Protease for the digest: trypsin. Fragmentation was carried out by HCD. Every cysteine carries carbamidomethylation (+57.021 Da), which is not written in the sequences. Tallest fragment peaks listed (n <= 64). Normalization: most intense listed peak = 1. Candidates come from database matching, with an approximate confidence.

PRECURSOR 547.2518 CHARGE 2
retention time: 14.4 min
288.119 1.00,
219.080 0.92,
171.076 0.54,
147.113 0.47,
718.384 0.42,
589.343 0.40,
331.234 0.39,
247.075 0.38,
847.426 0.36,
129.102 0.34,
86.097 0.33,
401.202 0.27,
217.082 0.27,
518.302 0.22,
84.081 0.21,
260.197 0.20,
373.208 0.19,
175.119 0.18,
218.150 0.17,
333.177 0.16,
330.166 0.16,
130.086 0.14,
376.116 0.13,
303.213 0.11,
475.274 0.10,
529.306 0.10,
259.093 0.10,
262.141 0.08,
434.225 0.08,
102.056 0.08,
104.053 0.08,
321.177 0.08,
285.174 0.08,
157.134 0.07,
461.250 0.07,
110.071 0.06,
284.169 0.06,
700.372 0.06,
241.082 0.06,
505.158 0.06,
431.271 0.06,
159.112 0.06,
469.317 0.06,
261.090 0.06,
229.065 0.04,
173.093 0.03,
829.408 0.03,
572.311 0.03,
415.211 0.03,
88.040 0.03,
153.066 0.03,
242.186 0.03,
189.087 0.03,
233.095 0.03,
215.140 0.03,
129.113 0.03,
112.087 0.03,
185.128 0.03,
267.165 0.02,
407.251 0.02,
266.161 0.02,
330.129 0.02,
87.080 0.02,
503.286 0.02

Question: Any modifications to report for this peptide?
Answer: Nope.

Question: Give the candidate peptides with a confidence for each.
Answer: DMEEASQRK
Confidence: confident

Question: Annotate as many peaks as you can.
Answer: y1+ +K 147.113, y2+ +R 303.213, y3+ +Q 431.271, y4+ +S 518.302, y5+ +A 589.343, y6+ +E 718.384, y7+ +E 847.426, b2+ +DM 247.075, b3+ +E 376.116, b4+ +E 505.158, y1-H2O+ 129.102, y1-NH3+ 130.086, y5-NH3+ 572.311, y6-H2O+ 700.372, y7-H2O+ 829.408, y7-H2O++ 415.211, b2-H2O+ 229.065, a1+ 88.040, a2+ 219.080, internal-EAS 288.119, internal-EEA 330.129, K-NH3 immonium 84.081, E immonium 102.056, M immonium 104.053, R-NH3 immonium 112.087, R immonium 129.113

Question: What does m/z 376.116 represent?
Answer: Ion b3+ is the peak at m/z 376.116: the first 3 residues (DME), charge 1+.